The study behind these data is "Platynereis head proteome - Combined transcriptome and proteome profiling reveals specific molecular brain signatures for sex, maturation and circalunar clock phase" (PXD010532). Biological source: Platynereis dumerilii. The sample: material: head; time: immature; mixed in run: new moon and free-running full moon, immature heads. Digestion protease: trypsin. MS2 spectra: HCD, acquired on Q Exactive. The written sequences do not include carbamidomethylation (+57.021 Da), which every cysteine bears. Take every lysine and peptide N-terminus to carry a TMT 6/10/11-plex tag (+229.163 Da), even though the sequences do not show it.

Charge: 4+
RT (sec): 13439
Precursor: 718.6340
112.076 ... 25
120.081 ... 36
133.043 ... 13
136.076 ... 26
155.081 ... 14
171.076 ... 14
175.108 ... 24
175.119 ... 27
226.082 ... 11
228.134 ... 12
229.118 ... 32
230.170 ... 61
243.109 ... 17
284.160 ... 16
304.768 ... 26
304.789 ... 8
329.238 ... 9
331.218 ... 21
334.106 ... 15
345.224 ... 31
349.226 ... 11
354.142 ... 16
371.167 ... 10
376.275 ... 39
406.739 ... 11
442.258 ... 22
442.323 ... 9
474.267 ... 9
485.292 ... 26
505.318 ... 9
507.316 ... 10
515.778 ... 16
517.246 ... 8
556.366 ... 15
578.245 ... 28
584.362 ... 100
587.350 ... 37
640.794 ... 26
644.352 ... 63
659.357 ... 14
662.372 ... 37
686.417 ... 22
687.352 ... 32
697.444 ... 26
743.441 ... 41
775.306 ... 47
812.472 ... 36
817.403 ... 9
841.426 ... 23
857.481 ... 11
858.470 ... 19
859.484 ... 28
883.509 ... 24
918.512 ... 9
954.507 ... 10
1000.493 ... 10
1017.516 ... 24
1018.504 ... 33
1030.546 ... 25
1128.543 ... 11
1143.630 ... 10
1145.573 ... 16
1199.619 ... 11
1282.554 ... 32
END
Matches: {"TPGVIDAM[Oxidation]LVQNQLQCNGVLEGIR with an M+1 precursor": "firm, 98%"}
Theoretical neutral mass: 2869.4993 Da
Cleavages seen: 17 of 23
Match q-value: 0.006
Protein: Myosin (A0A023PPQ5)
Location: 680-703
Neutral mass: 2870.507 Da (M+1 peak)
Interpreted peaks: y(1) +R = 175.119, y(3) +GI = 345.224, y(4) +E = 474.267, y(5) +L = 587.350, y(6) +V = 686.417, y(7) +G = 743.441, y(8) +N = 857.481, y(9) +C = 1017.516, y(10) +Q = 1145.573, b(1) +T = 331.218, b(3) +PG = 485.292, b(4) +V = 584.362, b(5) +I = 697.444, b(6) +D = 812.472, b(7) +A = 883.509, b(8) +M[Oxidation] = 1030.546, b(9) +L = 1143.630, y(9)-NH3 = 1000.493, y(10)-NH3 = 1128.543, a(4) = 556.366, internal-DAM[Oxidation] = 334.106, internal-QNQ = 371.167, immonium C(cam) = 133.043, intact tag = 230.170